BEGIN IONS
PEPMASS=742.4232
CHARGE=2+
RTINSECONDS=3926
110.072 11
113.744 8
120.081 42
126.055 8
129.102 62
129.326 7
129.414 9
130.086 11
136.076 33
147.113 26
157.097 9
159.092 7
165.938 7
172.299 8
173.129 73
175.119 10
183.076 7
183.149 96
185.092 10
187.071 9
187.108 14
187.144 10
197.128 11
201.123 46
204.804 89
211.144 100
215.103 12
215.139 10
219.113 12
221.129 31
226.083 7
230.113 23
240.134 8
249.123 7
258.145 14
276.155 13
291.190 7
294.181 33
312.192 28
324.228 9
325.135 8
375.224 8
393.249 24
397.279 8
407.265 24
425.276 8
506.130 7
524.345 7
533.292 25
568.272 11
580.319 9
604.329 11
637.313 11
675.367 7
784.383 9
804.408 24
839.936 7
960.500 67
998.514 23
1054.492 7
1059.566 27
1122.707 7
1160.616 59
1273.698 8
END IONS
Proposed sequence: LPITVGVEAAGTVEK [near certain]
Formula: C66H114N16O22
Calculated mass: 1482.8294 Da
Matched intensity: 64%
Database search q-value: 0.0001
Order not shown by the fragments: L1-P2, G6-V7, G11-T12
Peak assignments: 129.10 (y1-H2O); 130.09 (y1-NH3); 147.11 (y1); 157.10 (internal VG); 173.13 (internal TV-CO); 183.15 (a2); 187.14 (internal IT-CO); 197.13 (internal IT-H2O); 201.12 (internal TV); 211.14 (b2); 215.14 (internal IT); 230.11 (internal AGT); 258.15 (y2-H2O); 276.16 (y2); 294.18 (internal PIT-H2O); 312.19 (internal PIT); 324.23 (b3); 375.22 (y3); 397.28 (a4); 407.27 (b4-H2O); 425.28 (b4); 524.35 (b5); 533.29 (y5); 604.33 (y6); 675.37 (y7); 804.41 (y8); 960.50 (y10); 1059.57 (y11); 1160.62 (y12); 1273.70 (y13)

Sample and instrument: The proteins were cleaved with trypsin. Spectra were acquired on Q Exactive.